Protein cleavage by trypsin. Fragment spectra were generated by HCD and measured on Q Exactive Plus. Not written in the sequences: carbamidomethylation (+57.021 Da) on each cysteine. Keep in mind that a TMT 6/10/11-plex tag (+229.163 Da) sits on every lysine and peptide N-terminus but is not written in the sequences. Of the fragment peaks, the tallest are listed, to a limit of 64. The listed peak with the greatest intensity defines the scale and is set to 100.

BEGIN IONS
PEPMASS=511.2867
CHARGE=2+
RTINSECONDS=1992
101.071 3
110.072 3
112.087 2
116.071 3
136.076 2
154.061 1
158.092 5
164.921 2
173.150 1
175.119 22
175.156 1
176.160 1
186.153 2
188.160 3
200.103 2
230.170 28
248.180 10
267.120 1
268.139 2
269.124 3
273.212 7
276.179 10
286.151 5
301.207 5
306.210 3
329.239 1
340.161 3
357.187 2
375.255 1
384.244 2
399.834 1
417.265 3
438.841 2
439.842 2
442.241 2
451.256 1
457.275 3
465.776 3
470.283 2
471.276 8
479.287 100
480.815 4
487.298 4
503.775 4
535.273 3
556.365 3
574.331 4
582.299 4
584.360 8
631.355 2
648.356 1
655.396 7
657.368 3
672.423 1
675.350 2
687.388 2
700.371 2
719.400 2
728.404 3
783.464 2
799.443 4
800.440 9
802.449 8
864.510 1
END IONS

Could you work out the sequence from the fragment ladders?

Precursor record: m/z 511.2867 | charge 2+ | neutral mass 1020.559 Da.

From a start of water plus a proton (19.018), the y ions read from the C-terminal end:
y1 175.119: +156.101 = R
y ion 487.298: +312.179 = residues not identified by this step
y ion 574.331: +87.033 = S
From: last y ion; to: whole peptide (MH+); difference: 447.24 = perhaps A + M(+15.99), or M + S, after taking off the terminal +229.16 (order unknown)

b ladder from the N-terminus, baseline proton = 1.007:
b1 301.207: +300.200 = A with the terminal +229.16
b3 535.273: +234.066 = perhaps M(+15.99) + S (order unknown)
b4 648.356: +113.083 = L/I
b5 719.400: +71.044 = A
Gap from the last b ion to MH+ - H2O: 284.16 = perhaps Q + R (order unknown)

From b 301.207, y 574.331 and the neutral mass: 147.04 = M(+15.99)
From b 719.400, y 175.119 and the neutral mass: 128.05 = Q

The matching sequence is AM(ox)SIAQR, which has a calculated mass of 1020.559 Da. Caveat: nothing in these steps tells L from I.

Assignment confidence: confident
Fragment assignments:
ion	m/z
Imm-Q	101.071
Imm-R-17	112.087
y1-17	158.092
y1	175.119
tag ion	230.170
a1	273.212
y2-17	286.151
b1	301.207
y3-17	357.187
b2-64	384.244
b3-64	471.276
p-64^2	479.287
y4	487.298
b3	535.273
y5	574.331
b4-64	584.360
b4	648.356
b5-64	655.396
y6-64	657.368
b5	719.400